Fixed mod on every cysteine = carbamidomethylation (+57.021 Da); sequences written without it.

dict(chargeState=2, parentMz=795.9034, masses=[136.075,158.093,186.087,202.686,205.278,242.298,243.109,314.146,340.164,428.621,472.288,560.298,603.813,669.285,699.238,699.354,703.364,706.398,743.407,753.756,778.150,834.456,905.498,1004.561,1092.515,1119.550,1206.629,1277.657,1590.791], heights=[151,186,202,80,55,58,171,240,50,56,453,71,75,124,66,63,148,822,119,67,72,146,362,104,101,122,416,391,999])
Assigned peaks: [(158.09, "a2"), (186.09, "b2"), (243.11, "b3"), (314.15, "b4"), (472.29, "y4"), (560.30, "y10²⁺"), (603.81, "y11²⁺"), (669.29, "b8-NH3"), (703.36, "y14²⁺"), (706.40, "y6"), (834.46, "y7"), (905.50, "y8"), (1004.56, "y9"), (1206.63, "y11"), (1277.66, "y12"), (1590.79, "prec")]
Match: NAGAASDVAQPHPSIR 99%
Mods: none; Molecular formula: C66H107N23O23; Precursor mass error: +0.8 ppm; Share of listed intensity explained: 82%; Neutral mass: 1589.792 Da; Residues the ladder does not order: N1-A2, P11-H12, P13-R16

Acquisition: Biological source: Pseudomonas aeruginosa BWHPSA046. The sample: strain: PAO1; material: total cell lysate; extract: streptavidin enrichment of desthiobiotin-clicked proteins. Protease for the digest: trypsin. Which instrument? Q Exactive Plus. Note that fragments of known charge are reported as if singly charged.